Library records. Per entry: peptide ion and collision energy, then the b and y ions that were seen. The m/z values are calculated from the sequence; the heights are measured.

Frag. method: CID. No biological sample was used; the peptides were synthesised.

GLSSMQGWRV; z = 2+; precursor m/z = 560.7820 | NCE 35
ion 171.113: 3 (b2);
ion 258.145: 5 (b3);
ion 274.187: 45 (y2);
ion 323.177: 1 (y5++);
ion 345.177: 2 (b4);
ion 388.697: 5 (y6++);
ion 432.213: 2 (y7++);
ion 460.267: 14 (y3);
ion 475.729: 62 (y8++);
ion 476.217: 62 (b5);
ion 502.243: 100 (b9++);
ion 517.288: 50 (y4);
ion 532.271: 2 (y9++);
ion 604.276: 13 (b6);
ion 645.347: 47 (y5);
ion 661.297: 4 (b7);
ion 776.387: 15 (y6);
ion 847.377: 24 (b8);
ion 863.419: 15 (y7);
ion 950.451: 20 (y8);
ion 1003.478: 2 (b9)

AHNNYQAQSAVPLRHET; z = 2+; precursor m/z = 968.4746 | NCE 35
ion 323.146: 1 (b3);
ion 386.167: 1 (y3);
ion 437.189: 1 (b4);
ion 464.207: 1 (b8++);
ion 505.275: 1 (y9++);
ion 507.723: 1 (b9++);
ion 542.268: 4 (y4);
ion 543.242: 1 (b10++);
ion 600.253: 3 (b5);
ion 641.302: 1 (b12++);
ion 655.352: 1 (y5);
ion 728.311: 5 (b6);
ion 750.384: 1 (y13++);
ion 752.405: 100 (y6);
ion 775.895: 1 (b14++);
ion 799.348: 4 (b7);
ion 807.405: 1 (y14++);
ion 844.424: 10 (b15++);
ion 851.473: 10 (y7);
ion 864.427: 14 (y15++);
ion 908.945: 37 (b16++);
ion 922.510: 5 (y8);
ion 927.407: 8 (b8);
ion 932.956: 4 (y16++);
ion 1009.543: 11 (y9);
ion 1014.439: 3 (b9);
ion 1085.476: 9 (b10);
ion 1137.601: 5 (y10);
ion 1184.544: 70 (b11);
ion 1208.638: 10 (y11);
ion 1281.597: 1 (b12);
ion 1336.697: 5 (y12);
ion 1394.681: 3 (b13);
ion 1499.760: 4 (y13);
ion 1550.782: 4 (b14);
ion 1613.803: 3 (y14);
ion 1687.841: 1 (b15);
ion 1727.846: 2 (y15)

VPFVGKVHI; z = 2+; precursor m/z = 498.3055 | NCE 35
ion 197.128: 6 (b2);
ion 269.161: 3 (y2);
ion 277.176: 1 (y5++);
ion 344.197: 10 (b3);
ion 364.229: 1 (b7++);
ion 368.229: 2 (y3);
ion 400.245: 13 (y7++);
ion 432.758: 23 (b8++);
ion 443.265: 6 (b4);
ion 448.771: 100 (y8++);
ion 500.287: 1 (b5);
ion 553.346: 19 (y5);
ion 628.382: 2 (b6);
ion 652.414: 12 (y6);
ion 727.450: 2 (b7);
ion 799.482: 16 (y7);
ion 864.509: 3 (b8);
ion 896.535: 2 (y8)

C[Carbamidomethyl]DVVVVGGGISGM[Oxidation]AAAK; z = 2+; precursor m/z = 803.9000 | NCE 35
ion 276.065: 8 (b2);
ion 289.187: 3 (y3);
ion 360.224: 4 (y4);
ion 375.133: 24 (b3);
ion 411.213: 2 (y9++);
ion 468.234: 1 (y11++);
ion 474.202: 21 (b4);
ion 507.260: 4 (y5);
ion 564.281: 26 (y6);
ion 567.303: 3 (y13++);
ion 573.270: 31 (b5);
ion 651.313: 40 (y7);
ion 666.371: 2 (y15++);
ion 672.339: 57 (b6);
ion 729.360: 35 (b7);
ion 764.397: 12 (y8);
ion 786.381: 100 (b8);
ion 821.419: 17 (y9);
ion 843.403: 9 (b9);
ion 878.440: 31 (y10);
ion 935.461: 100 (y11);
ion 956.487: 17 (b10);
ion 1034.530: 69 (y12);
ion 1043.519: 17 (b11);
ion 1100.541: 3 (b12);
ion 1133.598: 34 (y13);
ion 1232.667: 16 (y14);
ion 1247.576: 8 (b13);
ion 1318.613: 4 (b14);
ion 1331.735: 2 (y15);
ion 1389.650: 9 (b15);
ion 1460.687: 10 (b16)

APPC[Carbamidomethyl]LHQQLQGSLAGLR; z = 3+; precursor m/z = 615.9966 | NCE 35
ion 175.119: 1 (y1);
ion 265.176: 1 (y5++);
ion 266.150: 1 (b3);
ion 288.203: 1 (y2);
ion 308.692: 1 (y6++);
ion 337.203: 1 (y7++);
ion 345.224: 2 (y3);
ion 401.233: 1 (y8++);
ion 402.695: 1 (b7++);
ion 416.262: 4 (y4);
ion 426.181: 1 (b4);
ion 457.775: 1 (y9++);
ion 466.724: 3 (b8++);
ion 521.804: 1 (y10++);
ion 523.266: 6 (b9++);
ion 529.346: 2 (y5);
ion 539.265: 1 (b5);
ion 587.295: 13 (b10++);
ion 654.363: 3 (y12++);
ion 659.322: 1 (b12++);
ion 673.399: 10 (y7);
ion 676.324: 2 (b6);
ion 710.905: 1 (y13++);
ion 715.864: 3 (b13++);
ion 751.383: 2 (b14++);
ion 779.893: 1 (b15++);
ion 790.920: 2 (y14++);
ion 801.458: 7 (y8);
ion 804.382: 1 (b7);
ion 836.435: 1 (b16++);
ion 839.446: 100 (y15++);
ion 887.973: 1 (y16++);
ion 914.542: 2 (y9);
ion 932.441: 1 (b8);
ion 1042.600: 1 (y10);
ion 1045.525: 1 (b9);
ion 1170.659: 1 (y11);
ion 1173.583: 1 (b10);
ion 1307.718: 1 (y12);
ion 1317.637: 1 (b12);
ion 1420.802: 1 (y13)

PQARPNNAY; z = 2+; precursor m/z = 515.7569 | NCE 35
ion 182.081: 5 (y1);
ion 226.119: 8 (b2);
ion 227.132: 1 (b4++);
ion 253.118: 2 (y2);
ion 275.658: 1 (b5++);
ion 297.156: 2 (b3);
ion 332.680: 1 (b6++);
ion 367.161: 4 (y3);
ion 389.701: 17 (b7++);
ion 425.220: 100 (b8++);
ion 453.257: 11 (b4);
ion 467.230: 1 (y8++);
ion 481.204: 1 (y4);
ion 550.310: 1 (b5);
ion 578.257: 6 (y5);
ion 664.353: 2 (b6);
ion 734.358: 4 (y6);
ion 778.395: 4 (b7);
ion 805.395: 18 (y7);
ion 849.433: 7 (b8);
ion 933.454: 3 (y8)

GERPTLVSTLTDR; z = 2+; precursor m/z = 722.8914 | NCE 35
ion 290.146: 1 (y2);
ion 343.172: 32 (b3);
ion 377.216: 1 (b7++);
ion 391.194: 3 (y3);
ion 396.217: 1 (y7++);
ion 420.732: 1 (b8++);
ion 440.225: 1 (b4);
ion 471.256: 1 (b9++);
ion 503.282: 1 (y9++);
ion 504.278: 3 (y4);
ion 541.273: 2 (b5);
ion 551.809: 3 (y10++);
ion 578.322: 3 (b11++);
ion 605.325: 5 (y5);
ion 629.859: 58 (y11++);
ion 635.836: 1 (b12++);
ion 654.357: 7 (b6);
ion 692.357: 25 (y6);
ion 694.381: 6 (y12++);
ion 753.425: 11 (b7);
ion 791.426: 15 (y7);
ion 840.457: 5 (b8);
ion 904.510: 8 (y8);
ion 941.505: 8 (b9);
ion 1005.557: 5 (y9);
ion 1054.589: 12 (b10);
ion 1102.610: 100 (y10);
ion 1155.637: 3 (b11);
ion 1258.711: 1 (y11);
ion 1270.664: 65 (b12)

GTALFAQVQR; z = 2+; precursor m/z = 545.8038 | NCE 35
ion 159.076: 1 (b2);
ion 175.119: 27 (y1);
ion 230.114: 8 (b3);
ion 301.174: 1 (y5++);
ion 303.178: 23 (y2);
ion 343.198: 28 (b4);
ion 374.709: 5 (y6++);
ion 402.246: 27 (y3);
ion 431.251: 12 (y7++);
ion 466.769: 19 (y8++);
ion 490.266: 45 (b5);
ion 517.293: 8 (y9++);
ion 530.305: 40 (y4);
ion 561.303: 14 (b6);
ion 601.342: 100 (y5);
ion 689.362: 14 (b7);
ion 748.410: 97 (y6);
ion 788.430: 20 (b8);
ion 861.494: 11 (y7);
ion 916.489: 24 (b9);
ion 932.531: 3 (y8);
ion 1033.579: 1 (y9)

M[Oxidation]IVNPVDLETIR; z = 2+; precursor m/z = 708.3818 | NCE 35
ion 261.127: 23 (b2);
ion 288.203: 3 (y2);
ion 360.195: 48 (b3);
ion 389.251: 15 (y3);
ion 423.240: 1 (y7++);
ion 471.766: 9 (y8++);
ion 474.238: 35 (b4);
ion 518.293: 17 (y4);
ion 528.788: 6 (y9++);
ion 571.291: 6 (b5);
ion 578.322: 8 (y10++);
ion 631.377: 17 (y5);
ion 670.359: 11 (b6);
ion 746.404: 23 (y6);
ion 785.386: 9 (b7);
ion 845.473: 12 (y7);
ion 898.470: 23 (b8);
ion 942.525: 100 (y8);
ion 1027.513: 8 (b9);
ion 1056.568: 95 (y9);
ion 1128.561: 3 (b10);
ion 1155.637: 48 (y10);
ion 1241.645: 6 (b11);
ion 1268.721: 1 (y11)

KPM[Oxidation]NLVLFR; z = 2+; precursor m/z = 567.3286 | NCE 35
ion 175.119: 4 (y1);
ion 226.155: 6 (b2);
ion 244.120: 1 (b4++);
ion 322.187: 6 (y2);
ion 324.216: 1 (y5++);
ion 350.197: 1 (b6++);
ion 373.190: 2 (b3);
ion 381.237: 1 (y6++);
ion 435.271: 11 (y3);
ion 480.273: 1 (b8++);
ion 487.233: 2 (b4);
ion 503.281: 100 (y8++);
ion 534.340: 14 (y4);
ion 600.317: 3 (b5);
ion 647.424: 6 (y5);
ion 699.386: 5 (b6);
ion 761.467: 19 (y6);
ion 812.470: 6 (b7);
ion 908.502: 16 (y7);
ion 959.538: 8 (b8);
ion 1005.555: 24 (y8)

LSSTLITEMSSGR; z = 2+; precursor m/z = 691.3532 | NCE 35
ion 201.123: 1 (b2);
ion 232.140: 4 (y2);
ion 288.155: 1 (b3);
ion 319.172: 19 (y3);
ion 384.171: 1 (y7++);
ion 389.203: 4 (b4);
ion 406.204: 25 (y4);
ion 497.255: 1 (y9++);
ion 502.287: 26 (b5);
ion 537.245: 35 (y5);
ion 547.779: 4 (y10++);
ion 591.295: 15 (y11++);
ion 615.371: 24 (b6);
ion 634.811: 13 (y12++);
ion 666.288: 36 (y6);
ion 716.419: 5 (b7);
ion 767.335: 100 (y7);
ion 845.461: 11 (b8);
ion 880.419: 81 (y8);
ion 976.502: 11 (b9);
ion 993.503: 15 (y9);
ion 1063.534: 12 (b10);
ion 1094.551: 4 (y10);
ion 1150.566: 4 (b11);
ion 1181.583: 7 (y11);
ion 1207.588: 3 (b12);
ion 1268.615: 1 (y12)